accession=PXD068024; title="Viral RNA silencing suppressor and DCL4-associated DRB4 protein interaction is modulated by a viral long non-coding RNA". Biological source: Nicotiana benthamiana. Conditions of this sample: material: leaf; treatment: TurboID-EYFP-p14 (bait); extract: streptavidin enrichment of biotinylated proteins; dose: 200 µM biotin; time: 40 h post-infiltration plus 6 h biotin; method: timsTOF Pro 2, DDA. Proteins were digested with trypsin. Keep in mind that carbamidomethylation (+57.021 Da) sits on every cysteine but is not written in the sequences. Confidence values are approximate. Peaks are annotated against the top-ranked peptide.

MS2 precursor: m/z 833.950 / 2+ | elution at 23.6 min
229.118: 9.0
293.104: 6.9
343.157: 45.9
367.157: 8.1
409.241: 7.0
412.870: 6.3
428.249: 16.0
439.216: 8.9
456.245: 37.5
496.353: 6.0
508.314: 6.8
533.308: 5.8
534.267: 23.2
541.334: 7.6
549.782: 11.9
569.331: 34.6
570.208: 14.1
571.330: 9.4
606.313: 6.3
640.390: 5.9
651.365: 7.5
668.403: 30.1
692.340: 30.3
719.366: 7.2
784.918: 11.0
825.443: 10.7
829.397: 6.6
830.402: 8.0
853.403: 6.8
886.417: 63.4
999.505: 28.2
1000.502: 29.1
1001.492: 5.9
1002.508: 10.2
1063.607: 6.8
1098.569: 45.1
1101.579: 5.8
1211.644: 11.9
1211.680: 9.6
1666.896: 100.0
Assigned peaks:
534.267  y5
692.340  y7 +SA
829.397  y8 +H
886.417  y9 +G
999.505  y10 +I
1098.569  y11 +V
549.782  y11^2
1211.644  y12 +I
229.118  b2 +VE
343.157  b3 +N
456.245  b4 +I
569.331  b5 +I
668.403  b6 +V
439.216  b4-NH3
651.365  b6-NH3
428.249  a4
541.334  a5
825.443  prec-NH3^2
1666.896  prec
1000.502  y10+i
Match: VENIIVIGHSACGGIK
Probability correct: 90%
Alternative assignments: VENILVIGHSACGGIK, probability 10%
These differ only by I and L, which have the same mass.
Modifications: only the fixed ones | Elemental formula: C72H123N21O22S | Monoisotopic mass: 1665.8872 Da | Intensity explained: 78% | Bond coverage: 9 of 15 | Order not fixed by the main ion series: V1-E2, S10-A11, C12-K16